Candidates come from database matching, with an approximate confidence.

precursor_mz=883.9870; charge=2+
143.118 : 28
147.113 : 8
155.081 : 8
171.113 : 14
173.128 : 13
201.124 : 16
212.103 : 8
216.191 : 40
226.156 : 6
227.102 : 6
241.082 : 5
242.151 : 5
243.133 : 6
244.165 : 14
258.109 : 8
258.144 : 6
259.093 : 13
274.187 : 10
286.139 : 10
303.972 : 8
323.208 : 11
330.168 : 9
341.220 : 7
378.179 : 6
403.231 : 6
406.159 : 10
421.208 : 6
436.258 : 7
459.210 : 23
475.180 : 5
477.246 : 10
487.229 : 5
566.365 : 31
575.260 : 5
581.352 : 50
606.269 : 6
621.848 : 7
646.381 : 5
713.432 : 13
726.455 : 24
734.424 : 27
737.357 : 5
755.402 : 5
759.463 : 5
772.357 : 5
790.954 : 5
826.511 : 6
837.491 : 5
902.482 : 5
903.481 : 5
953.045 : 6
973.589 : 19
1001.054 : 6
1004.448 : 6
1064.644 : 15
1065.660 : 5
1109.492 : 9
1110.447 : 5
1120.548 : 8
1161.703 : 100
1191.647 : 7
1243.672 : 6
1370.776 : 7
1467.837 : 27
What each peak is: 1161.703 is y10 | 581.352 is y10 2+ | 726.455 is y6 | 459.210 is b4 | 201.124 is b2 | 1064.644 is y9 | 173.128 is a2 | 406.159 is internal-EEF | 330.168 is b3 | 147.113 is y1 | 436.258 is internal-PPLQ | 403.231 is y3 | 258.144 is y2-NH3 | 606.269 is b5 | 837.491 is y7-NH3 | 646.381 is y11-NH3 2+
Proposed sequence: SIEEFPPLQPILQQK
Conf.: 99%
Lower-ranked matches: nothing close
Modified residues: none
Formula: C82H131N19O24
Precursor error: -1.1 ppm
Explained intensity: 39%
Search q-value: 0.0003
Protein: Integrin subunit alpha 4 (ITGA4, F1MEF6)
Taxon: Bos taurus

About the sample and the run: Source species: Bos taurus. Experimental condition: material: testes parenchyma. Protease: trypsin. MS instrument: Q Exactive | fragmentation: HCD.